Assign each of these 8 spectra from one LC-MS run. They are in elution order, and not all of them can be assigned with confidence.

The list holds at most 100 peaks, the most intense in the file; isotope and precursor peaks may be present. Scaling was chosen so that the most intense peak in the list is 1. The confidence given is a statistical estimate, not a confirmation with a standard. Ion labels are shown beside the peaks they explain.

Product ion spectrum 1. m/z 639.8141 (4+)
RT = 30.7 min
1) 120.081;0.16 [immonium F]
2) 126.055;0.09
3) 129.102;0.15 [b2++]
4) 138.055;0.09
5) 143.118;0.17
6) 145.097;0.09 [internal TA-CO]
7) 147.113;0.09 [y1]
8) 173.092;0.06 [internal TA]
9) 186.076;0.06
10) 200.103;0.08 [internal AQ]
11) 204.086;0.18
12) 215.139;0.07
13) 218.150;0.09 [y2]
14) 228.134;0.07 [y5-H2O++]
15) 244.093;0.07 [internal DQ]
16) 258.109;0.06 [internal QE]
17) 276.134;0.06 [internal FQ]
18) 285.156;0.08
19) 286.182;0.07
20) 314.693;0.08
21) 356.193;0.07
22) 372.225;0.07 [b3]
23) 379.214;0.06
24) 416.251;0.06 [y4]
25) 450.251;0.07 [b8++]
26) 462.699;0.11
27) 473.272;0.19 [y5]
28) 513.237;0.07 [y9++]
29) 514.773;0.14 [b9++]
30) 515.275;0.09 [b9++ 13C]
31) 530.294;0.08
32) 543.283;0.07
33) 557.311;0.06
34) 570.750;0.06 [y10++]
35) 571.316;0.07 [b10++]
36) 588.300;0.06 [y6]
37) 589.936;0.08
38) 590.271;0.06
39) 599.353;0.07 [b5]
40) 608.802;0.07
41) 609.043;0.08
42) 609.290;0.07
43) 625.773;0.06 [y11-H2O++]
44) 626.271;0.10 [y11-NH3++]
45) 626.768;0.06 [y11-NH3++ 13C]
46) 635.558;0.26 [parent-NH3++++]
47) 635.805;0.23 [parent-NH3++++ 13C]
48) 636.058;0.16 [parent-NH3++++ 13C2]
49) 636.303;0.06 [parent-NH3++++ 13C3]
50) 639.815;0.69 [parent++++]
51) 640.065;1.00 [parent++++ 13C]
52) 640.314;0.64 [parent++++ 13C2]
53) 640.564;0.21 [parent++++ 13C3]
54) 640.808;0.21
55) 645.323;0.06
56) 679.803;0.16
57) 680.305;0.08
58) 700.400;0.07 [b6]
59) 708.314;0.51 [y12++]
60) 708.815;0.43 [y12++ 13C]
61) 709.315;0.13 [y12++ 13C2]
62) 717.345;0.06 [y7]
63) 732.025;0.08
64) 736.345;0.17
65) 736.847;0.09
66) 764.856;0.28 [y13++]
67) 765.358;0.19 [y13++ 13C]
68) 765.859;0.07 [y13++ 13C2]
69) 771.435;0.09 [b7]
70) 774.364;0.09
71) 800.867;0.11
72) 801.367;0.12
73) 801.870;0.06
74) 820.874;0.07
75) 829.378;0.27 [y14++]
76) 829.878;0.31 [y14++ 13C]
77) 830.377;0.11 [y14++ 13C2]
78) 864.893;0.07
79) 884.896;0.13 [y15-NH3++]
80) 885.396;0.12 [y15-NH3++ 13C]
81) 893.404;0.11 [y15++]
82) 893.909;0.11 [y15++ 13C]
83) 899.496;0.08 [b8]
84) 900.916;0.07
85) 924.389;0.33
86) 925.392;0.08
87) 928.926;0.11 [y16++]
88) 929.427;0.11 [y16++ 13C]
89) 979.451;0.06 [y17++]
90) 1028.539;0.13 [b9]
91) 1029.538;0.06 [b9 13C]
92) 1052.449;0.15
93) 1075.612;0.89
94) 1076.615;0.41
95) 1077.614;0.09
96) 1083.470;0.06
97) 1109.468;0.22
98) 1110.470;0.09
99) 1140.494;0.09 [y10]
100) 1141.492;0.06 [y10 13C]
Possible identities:
1) KKDQVTAQEIFQDNH(cam)EDGPTAK: unlikely
2) KKDQVTAQEIFQDNHE(cam)DGPTAK: unlikely
3) KKDQVTAQEIFQDNHED(cam)GPTAK: unlikely

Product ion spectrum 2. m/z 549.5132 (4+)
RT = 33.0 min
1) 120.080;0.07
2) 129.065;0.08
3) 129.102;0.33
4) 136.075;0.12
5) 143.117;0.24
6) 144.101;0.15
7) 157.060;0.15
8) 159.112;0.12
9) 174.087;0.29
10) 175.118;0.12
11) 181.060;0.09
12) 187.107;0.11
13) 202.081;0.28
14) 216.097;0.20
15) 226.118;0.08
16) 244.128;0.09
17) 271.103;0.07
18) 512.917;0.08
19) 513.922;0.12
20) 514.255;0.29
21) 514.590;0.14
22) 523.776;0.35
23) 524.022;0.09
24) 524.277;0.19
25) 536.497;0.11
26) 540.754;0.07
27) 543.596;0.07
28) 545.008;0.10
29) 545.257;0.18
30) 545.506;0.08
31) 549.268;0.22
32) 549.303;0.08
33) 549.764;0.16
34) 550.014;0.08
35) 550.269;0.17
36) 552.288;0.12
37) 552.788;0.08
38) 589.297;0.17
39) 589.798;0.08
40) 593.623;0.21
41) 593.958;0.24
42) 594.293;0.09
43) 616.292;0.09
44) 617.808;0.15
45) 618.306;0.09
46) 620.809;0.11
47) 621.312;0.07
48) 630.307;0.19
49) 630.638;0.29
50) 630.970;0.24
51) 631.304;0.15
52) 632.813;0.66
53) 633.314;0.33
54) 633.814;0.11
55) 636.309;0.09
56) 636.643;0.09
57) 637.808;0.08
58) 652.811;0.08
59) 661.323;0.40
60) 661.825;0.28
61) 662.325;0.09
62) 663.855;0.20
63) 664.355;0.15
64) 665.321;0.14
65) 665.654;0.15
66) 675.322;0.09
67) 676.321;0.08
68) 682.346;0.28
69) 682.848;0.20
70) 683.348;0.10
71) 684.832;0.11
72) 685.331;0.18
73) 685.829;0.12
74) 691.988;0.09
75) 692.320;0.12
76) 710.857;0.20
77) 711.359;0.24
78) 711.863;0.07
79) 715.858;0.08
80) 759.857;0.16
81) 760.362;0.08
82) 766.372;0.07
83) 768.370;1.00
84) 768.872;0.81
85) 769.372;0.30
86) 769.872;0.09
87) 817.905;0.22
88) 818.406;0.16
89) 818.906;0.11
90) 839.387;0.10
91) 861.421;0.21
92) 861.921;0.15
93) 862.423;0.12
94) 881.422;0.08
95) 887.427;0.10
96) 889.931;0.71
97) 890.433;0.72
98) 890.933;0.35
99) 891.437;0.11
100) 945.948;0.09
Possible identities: no confident match

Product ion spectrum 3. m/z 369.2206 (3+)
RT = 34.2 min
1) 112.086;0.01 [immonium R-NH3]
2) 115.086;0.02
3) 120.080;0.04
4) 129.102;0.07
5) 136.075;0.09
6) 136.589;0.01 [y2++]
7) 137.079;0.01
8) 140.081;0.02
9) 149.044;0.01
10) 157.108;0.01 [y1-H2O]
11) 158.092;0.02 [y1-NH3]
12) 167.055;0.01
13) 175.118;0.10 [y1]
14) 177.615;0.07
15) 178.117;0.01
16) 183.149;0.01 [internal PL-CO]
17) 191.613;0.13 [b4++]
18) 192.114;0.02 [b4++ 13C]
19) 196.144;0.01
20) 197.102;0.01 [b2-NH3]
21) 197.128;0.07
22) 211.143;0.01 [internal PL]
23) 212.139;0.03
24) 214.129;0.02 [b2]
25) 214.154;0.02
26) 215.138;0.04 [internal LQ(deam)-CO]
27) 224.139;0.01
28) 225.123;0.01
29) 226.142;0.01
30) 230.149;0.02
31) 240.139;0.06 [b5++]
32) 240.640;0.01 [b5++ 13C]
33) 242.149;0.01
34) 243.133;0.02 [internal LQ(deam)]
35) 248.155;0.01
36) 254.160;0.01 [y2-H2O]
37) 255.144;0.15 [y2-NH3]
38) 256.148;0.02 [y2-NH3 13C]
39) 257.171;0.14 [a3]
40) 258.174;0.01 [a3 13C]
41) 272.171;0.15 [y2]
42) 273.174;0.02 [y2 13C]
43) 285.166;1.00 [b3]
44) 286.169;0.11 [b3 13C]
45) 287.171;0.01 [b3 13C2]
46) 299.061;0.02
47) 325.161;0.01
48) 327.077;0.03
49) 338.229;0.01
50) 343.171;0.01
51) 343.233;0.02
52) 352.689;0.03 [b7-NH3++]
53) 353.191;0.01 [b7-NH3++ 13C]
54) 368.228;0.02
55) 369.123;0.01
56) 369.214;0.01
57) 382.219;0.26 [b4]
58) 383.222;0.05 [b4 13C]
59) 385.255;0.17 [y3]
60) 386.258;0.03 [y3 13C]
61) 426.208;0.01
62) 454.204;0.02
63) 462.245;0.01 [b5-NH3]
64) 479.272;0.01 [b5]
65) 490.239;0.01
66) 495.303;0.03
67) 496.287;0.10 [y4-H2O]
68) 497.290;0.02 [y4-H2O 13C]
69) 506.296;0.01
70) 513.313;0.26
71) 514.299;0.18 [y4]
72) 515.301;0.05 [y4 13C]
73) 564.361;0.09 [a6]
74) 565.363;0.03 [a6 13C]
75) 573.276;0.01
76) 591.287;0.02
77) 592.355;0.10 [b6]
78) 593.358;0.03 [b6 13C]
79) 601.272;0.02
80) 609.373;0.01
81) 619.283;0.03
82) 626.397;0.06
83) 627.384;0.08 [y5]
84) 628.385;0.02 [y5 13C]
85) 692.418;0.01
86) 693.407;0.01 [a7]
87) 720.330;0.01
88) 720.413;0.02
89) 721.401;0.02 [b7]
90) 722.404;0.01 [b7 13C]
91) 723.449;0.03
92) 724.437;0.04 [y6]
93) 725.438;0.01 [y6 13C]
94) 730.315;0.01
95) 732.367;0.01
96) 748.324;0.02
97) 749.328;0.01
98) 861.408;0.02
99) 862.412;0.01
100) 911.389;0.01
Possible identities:
1) RGAPPLQ(deam)LPR: probable
2) RGAPPLQLPR as its M+1 isotope: unlikely
PTMs: deamidation on Q7
Elemental formula: C49H84N16O13
Calculated mass: 1104.6404 Da
Bond coverage: 8 of 9
Species: Homo sapiens

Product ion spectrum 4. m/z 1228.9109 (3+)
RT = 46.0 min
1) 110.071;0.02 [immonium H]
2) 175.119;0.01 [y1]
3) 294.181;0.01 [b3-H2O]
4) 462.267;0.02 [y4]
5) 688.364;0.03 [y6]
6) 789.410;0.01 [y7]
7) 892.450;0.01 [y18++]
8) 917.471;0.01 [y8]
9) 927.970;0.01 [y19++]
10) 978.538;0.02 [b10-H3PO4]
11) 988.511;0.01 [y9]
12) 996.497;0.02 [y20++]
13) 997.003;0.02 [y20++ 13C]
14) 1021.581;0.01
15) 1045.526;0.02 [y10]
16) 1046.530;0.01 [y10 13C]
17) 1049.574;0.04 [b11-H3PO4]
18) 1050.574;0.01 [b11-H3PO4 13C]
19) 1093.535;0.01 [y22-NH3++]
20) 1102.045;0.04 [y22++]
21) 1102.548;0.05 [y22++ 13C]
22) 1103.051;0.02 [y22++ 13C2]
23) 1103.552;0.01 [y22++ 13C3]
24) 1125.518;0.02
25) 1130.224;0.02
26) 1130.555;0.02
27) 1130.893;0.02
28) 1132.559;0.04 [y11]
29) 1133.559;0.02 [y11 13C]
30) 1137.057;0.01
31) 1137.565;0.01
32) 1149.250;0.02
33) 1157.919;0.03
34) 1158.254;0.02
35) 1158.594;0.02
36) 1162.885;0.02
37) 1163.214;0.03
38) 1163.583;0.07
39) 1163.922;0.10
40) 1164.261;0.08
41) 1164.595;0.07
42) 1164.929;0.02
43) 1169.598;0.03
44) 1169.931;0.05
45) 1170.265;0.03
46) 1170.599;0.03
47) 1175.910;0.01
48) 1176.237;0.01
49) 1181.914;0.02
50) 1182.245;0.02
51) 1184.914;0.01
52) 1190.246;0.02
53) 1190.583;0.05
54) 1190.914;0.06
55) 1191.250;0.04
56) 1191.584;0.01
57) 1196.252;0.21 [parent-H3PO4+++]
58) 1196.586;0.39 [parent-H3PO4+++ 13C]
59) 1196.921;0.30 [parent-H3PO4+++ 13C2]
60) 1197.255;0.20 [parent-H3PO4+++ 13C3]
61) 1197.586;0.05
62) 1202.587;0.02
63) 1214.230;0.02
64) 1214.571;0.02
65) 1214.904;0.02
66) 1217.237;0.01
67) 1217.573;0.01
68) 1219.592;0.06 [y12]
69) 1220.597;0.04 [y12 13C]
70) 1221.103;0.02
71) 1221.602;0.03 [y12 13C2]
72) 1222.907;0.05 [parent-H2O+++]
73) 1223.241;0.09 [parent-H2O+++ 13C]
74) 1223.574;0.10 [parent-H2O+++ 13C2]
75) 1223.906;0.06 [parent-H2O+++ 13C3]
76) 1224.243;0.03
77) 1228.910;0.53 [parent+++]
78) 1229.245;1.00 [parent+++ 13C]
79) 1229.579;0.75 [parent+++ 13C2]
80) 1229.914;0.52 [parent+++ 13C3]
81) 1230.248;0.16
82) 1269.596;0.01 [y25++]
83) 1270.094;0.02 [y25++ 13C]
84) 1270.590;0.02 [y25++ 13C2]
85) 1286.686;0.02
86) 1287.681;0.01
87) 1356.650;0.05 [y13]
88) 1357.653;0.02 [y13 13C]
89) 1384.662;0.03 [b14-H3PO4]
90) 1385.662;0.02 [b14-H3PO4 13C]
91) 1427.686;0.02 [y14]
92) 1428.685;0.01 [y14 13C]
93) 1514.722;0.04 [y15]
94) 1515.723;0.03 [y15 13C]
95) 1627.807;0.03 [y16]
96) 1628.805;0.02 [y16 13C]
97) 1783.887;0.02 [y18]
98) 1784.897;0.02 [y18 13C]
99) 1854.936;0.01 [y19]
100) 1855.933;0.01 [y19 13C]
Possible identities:
1) TPLGPLSSRS(ph)APAS(ph)PNHAGVLSAHSSGAQTPESLSR: possible
2) TPLGPLS(ph)SRSAPAS(ph)PNHAGVLSAHSSGAQTPESLSR: unlikely
3) TPLGPLSS(ph)RSAPAS(ph)PNHAGVLSAHSSGAQTPESLSR: unlikely
4) T(ph)PLGPLSSRSAPAS(ph)PNHAGVLSAHSSGAQTPESLSR: unlikely
Species: Homo sapiens

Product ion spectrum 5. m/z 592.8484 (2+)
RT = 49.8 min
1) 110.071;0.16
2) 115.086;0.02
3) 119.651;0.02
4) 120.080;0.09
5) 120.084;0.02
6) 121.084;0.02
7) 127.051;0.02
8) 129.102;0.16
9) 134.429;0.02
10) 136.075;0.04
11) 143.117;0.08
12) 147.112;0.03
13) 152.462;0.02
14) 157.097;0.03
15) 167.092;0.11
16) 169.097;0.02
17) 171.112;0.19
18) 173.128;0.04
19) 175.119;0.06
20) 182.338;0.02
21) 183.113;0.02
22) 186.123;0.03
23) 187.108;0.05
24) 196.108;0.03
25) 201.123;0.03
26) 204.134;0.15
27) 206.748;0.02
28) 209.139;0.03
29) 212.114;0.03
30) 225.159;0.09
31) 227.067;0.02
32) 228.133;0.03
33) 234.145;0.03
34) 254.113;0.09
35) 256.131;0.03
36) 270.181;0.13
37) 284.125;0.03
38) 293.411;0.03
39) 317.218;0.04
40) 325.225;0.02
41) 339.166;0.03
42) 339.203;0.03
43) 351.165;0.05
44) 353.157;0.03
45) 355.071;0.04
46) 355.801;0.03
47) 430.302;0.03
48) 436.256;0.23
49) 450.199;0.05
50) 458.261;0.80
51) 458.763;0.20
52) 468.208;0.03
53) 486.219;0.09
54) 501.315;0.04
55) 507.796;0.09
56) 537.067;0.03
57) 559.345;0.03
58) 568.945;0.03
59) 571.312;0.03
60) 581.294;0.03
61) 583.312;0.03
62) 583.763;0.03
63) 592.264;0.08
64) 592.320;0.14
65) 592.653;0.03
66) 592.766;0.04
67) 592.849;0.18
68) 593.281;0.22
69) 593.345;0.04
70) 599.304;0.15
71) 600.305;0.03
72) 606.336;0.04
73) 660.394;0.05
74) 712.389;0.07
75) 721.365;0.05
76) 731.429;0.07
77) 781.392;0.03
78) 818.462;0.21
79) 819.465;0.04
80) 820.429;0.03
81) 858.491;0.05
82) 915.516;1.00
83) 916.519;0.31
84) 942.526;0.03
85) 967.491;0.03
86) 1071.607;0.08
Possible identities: no reliable match

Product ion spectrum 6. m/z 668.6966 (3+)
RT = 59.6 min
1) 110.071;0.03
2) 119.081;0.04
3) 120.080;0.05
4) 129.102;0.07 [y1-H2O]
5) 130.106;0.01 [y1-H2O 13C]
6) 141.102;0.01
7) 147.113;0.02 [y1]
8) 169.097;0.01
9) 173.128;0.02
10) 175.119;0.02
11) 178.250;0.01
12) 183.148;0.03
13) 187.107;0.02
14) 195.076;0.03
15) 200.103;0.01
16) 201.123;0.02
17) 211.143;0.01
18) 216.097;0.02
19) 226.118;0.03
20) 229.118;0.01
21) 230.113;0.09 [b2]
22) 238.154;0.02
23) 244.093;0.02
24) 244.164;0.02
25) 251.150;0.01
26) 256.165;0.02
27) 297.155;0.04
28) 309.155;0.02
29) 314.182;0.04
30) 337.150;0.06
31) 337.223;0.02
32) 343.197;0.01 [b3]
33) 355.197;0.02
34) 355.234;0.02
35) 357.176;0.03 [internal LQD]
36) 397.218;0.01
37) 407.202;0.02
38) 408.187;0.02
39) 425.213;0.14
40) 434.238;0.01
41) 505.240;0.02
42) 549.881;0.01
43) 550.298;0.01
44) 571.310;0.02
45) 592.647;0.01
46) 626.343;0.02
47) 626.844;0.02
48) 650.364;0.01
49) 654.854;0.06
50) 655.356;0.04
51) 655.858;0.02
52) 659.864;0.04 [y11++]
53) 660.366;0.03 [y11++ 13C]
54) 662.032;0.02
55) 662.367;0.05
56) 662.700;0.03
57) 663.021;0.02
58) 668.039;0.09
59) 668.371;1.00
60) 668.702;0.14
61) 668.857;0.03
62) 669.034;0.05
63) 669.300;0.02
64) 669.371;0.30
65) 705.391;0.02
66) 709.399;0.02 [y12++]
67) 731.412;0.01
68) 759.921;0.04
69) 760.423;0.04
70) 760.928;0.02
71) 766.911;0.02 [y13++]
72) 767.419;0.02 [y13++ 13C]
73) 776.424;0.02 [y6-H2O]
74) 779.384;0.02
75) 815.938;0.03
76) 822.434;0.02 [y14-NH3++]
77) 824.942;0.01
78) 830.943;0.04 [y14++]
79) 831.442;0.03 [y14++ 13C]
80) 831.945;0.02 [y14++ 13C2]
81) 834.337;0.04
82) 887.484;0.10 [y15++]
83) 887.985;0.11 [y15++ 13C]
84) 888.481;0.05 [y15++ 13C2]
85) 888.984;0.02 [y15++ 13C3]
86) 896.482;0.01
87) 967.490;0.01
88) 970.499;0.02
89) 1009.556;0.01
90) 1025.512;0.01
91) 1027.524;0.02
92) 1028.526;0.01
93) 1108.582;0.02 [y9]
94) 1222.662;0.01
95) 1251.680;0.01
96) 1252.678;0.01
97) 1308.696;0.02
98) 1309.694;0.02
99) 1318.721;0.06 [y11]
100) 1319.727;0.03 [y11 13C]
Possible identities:
1) TQLQDVPLGEKIEEIYK as its M+1 isotope: confident
PTMs: none
Elemental formula: C90H147N21O30
Calculated mass: 2002.0623 Da
Bond coverage: 7 of 16
Species: Homo sapiens

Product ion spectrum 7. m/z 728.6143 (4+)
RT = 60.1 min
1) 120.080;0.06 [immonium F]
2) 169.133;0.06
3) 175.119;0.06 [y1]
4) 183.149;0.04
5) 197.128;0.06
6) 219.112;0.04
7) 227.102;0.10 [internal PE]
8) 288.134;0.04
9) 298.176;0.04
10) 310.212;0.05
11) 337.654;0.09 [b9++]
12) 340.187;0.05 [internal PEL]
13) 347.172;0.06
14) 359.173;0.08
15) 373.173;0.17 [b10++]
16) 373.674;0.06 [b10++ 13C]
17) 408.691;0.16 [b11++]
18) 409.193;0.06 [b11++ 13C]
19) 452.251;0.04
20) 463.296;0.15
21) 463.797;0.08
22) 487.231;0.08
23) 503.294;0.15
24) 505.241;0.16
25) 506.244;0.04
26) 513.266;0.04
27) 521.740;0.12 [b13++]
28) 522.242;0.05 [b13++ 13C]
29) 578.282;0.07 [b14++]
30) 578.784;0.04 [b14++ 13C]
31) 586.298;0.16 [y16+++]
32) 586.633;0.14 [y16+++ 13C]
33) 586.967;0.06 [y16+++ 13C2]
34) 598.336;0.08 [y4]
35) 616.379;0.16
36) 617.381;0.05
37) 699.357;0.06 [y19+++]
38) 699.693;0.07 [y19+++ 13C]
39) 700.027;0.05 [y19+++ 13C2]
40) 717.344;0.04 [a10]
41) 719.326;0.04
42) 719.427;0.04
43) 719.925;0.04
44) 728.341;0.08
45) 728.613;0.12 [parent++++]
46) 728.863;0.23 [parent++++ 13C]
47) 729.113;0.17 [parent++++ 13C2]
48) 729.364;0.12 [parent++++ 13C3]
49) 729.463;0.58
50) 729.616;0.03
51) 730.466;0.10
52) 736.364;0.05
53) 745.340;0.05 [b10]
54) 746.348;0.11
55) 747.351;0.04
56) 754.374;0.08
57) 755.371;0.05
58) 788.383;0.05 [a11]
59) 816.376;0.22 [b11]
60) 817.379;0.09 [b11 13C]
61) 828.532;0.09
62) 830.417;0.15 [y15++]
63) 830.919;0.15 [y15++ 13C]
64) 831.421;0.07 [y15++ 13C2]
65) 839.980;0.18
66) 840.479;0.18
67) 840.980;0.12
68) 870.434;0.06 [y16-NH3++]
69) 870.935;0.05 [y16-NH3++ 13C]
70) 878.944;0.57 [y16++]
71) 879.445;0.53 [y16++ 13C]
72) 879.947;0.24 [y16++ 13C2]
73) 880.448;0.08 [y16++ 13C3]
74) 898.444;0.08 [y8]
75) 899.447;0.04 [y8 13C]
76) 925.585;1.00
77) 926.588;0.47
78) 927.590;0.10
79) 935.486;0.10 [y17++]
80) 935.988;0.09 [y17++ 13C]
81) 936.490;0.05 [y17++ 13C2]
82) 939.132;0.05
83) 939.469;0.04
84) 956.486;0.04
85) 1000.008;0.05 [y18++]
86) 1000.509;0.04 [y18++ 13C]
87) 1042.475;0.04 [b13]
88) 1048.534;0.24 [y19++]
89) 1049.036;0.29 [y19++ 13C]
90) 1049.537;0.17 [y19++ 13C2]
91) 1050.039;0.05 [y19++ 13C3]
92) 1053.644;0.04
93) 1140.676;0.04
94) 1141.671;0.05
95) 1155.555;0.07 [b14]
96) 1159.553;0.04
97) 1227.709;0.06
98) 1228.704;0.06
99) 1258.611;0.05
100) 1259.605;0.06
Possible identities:
1) PPGGGGHGGAAPELPPAQPRPDAGGDFYLR: confident
PTMs: none
Elemental formula: C129H191N39O39
Calculated mass: 2910.4161 Da
Bond coverage: 10 of 29
Species: Homo sapiens
Specificity: one end was not made by the enzyme

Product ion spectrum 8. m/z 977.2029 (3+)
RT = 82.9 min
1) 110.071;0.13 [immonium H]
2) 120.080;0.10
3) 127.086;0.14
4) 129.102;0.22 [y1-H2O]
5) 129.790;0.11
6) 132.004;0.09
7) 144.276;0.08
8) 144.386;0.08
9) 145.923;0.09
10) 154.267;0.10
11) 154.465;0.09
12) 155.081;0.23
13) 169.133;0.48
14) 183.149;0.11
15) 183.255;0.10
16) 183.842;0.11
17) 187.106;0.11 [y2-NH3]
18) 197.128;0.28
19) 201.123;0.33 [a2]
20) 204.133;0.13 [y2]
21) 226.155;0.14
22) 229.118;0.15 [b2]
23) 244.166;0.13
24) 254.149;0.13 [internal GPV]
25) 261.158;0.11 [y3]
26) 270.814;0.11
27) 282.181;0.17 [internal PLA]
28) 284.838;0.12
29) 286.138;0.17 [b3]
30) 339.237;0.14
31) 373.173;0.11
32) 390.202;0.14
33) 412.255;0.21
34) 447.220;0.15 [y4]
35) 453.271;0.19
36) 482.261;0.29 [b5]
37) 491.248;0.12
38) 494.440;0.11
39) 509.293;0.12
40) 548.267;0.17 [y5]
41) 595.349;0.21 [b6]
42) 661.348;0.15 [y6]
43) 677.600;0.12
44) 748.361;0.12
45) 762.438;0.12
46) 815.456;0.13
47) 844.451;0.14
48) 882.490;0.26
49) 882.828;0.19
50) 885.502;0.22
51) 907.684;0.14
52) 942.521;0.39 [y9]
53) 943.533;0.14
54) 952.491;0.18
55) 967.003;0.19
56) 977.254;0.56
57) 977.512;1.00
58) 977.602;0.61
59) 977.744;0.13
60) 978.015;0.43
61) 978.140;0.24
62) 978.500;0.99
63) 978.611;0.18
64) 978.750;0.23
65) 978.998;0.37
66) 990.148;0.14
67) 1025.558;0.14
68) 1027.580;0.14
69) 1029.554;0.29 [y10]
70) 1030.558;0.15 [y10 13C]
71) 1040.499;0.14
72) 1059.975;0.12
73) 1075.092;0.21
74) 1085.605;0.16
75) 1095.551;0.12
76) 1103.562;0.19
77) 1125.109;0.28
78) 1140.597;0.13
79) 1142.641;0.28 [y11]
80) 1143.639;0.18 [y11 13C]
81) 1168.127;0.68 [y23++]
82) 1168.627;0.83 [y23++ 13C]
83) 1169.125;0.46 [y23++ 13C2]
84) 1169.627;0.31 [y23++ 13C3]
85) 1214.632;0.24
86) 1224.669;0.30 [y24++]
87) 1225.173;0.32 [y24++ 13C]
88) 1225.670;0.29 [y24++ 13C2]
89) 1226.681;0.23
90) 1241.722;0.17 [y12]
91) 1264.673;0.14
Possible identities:
1) DLGPVISTGLLHLAEDGVLSPLALTE(cam)GGK: possible

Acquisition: The sample originates from Homo sapiens. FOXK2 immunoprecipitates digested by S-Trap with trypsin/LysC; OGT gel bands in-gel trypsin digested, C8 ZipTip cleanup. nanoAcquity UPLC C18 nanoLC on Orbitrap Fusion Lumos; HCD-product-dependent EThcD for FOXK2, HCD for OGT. Sample conditions: material: immunoprecipitated FOXK2 protein; extract: FOXK2 immunoprecipitation, S-Trap digest. Protease for the digest: trypsin. Setup: Orbitrap Fusion Lumos, HCD.